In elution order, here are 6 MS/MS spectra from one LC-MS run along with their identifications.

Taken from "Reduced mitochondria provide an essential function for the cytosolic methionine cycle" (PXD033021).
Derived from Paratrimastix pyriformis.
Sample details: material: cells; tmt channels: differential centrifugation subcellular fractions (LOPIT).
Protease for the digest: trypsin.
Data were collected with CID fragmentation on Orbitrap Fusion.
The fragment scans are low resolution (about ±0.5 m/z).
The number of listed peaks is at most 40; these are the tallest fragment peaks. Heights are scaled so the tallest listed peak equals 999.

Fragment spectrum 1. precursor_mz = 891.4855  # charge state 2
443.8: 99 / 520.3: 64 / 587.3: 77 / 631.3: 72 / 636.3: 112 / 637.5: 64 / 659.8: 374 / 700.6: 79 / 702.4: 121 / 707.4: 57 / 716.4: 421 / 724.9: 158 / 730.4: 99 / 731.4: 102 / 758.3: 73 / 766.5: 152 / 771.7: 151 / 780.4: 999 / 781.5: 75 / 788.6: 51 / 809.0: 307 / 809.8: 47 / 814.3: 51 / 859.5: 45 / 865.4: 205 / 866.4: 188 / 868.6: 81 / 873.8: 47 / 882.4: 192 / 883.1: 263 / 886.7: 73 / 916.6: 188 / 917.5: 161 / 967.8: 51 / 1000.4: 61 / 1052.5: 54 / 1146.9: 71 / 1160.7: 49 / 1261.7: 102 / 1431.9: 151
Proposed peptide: (tmt)-K(tmt)LADNC(cam)TGLQGF (very strong, 99%)
Modified residues: a TMT 6/10/11-plex tag on the N-terminus, a TMT 6/10/11-plex tag on K1 and carbamidomethylation on C6
Intensity explained: 51%
Fragment ions:
b10^2+	780.4
b9^2+	716.4
b8^2+	659.8
b11^2+	809.0
parent-18^2+	882.4
b3	771.7
b9	1431.9
b7	1261.7
b4-18	868.6
b2	700.6
b4	886.7
b6	1160.7

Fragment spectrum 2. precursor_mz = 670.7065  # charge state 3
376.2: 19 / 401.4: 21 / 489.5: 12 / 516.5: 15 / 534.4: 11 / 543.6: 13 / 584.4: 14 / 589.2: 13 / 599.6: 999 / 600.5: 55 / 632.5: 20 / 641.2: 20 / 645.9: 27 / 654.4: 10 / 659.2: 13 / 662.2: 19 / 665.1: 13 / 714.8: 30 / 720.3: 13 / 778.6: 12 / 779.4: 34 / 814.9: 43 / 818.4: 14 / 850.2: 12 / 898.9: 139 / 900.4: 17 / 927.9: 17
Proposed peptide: DVPAAEFIHVYAAHLK(tmt) (very strong, 99%)
Modified residues: a TMT 6/10/11-plex tag on K16
Intensity explained: 78%
Fragment ions:
y14^3+	599.6
y14^2+	898.9
y12^2+	814.9
y11^2+	779.4
y10^2+	714.8
y9^2+	641.2

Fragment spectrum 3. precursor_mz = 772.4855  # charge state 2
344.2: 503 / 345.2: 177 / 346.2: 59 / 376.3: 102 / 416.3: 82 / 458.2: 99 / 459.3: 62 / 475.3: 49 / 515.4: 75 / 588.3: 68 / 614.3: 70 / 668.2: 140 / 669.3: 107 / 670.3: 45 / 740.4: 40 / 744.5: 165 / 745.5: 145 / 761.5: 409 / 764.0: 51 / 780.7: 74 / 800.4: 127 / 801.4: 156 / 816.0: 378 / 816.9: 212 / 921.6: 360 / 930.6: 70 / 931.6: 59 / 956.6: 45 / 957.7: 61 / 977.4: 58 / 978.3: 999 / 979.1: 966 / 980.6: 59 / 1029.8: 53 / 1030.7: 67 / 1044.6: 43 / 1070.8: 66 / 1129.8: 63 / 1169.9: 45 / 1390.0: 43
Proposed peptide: (tmt)-WVVAN(deam)GVLVK(tmt) (strong, 90%)
Modified residues: a TMT 6/10/11-plex tag on the N-terminus, deamidation on N5 and a TMT 6/10/11-plex tag on K10
Intensity explained: 14%
Fragment ions:
y5	744.5
b5	800.4
y1	376.3
y2-17	458.2
b1	416.3
y7	930.6
b3	614.3
y3	588.3
y8	1029.8
y2	475.3
b7	956.6

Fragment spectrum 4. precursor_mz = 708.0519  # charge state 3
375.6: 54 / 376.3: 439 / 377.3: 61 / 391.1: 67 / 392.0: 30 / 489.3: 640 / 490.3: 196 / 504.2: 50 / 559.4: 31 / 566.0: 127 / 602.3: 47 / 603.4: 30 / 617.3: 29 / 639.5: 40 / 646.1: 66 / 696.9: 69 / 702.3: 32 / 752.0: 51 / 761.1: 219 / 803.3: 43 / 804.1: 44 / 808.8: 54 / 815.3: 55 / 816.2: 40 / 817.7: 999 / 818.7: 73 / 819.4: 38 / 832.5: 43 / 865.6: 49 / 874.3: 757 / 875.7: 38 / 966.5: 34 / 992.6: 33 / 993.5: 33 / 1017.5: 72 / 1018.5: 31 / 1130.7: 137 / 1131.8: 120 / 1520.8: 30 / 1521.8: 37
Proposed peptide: (tmt)-IETELSDIC(cam)N(deam)DILK(tmt) (strong, 95%)
Modified residues: a TMT 6/10/11-plex tag on the N-terminus, carbamidomethylation on C9, deamidation on N10 and a TMT 6/10/11-plex tag on K14
Intensity explained: 79%
Fragment ions:
b12^2+	817.7
b13^2+	874.3
y2	489.3
y1	376.3
b11^2+	761.1
y2 13C	490.3
b8	1130.7
b8^2+	566.0
b8 13C	1131.8
b7	1017.5
y1 13C	377.3
b11-18^2+	752.0
y5	832.5
y6	992.6
b4	702.3
b7 13C	1018.5
b11	1520.8

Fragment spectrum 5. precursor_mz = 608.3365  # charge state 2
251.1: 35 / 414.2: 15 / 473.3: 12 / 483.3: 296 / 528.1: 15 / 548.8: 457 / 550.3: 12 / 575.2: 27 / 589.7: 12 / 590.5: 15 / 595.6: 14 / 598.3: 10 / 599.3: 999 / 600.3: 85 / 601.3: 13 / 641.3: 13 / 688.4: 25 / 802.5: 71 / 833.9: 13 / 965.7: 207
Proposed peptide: (tmt)-VFVLNYMT (very strong, 99%)
Modified residues: a TMT 6/10/11-plex tag on the N-terminus
Intensity explained: 59%
Fragment ions:
parent-18^2+	599.3
b6	965.7
b5	802.5
y2	251.1
b3	575.2
b4	688.4
y3	414.2

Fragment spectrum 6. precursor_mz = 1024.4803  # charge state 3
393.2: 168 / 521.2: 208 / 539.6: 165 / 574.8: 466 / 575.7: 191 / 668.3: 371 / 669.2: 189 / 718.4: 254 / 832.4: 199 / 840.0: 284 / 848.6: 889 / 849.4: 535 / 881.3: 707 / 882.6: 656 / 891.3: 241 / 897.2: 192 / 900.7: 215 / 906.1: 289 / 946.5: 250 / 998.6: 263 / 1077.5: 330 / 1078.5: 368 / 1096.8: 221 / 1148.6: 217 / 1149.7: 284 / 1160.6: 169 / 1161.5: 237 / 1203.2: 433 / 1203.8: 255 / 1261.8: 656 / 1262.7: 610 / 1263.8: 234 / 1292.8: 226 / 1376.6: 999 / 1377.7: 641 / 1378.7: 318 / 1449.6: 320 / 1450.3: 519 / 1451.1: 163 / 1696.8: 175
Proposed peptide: (tmt)-GANMDYPVAIDPSGYMNTNYFQAFR (strong, 90%)
Modified residues: a TMT 6/10/11-plex tag on the N-terminus
Intensity explained: 55%
Fragment ions:
b11	1376.6
y14^2+	848.6
b6	881.3
b10	1261.8
b11 13C	1377.7
b10 13C	1262.7
b9^2+	574.8
y5	668.3
b8	1077.5
b24^2+	1449.6
y15^2+	906.1
b5	718.4
b15^2+	891.3
b9	1148.6
y4	521.2
y5 13C	669.2
y9	1160.6
y3	393.2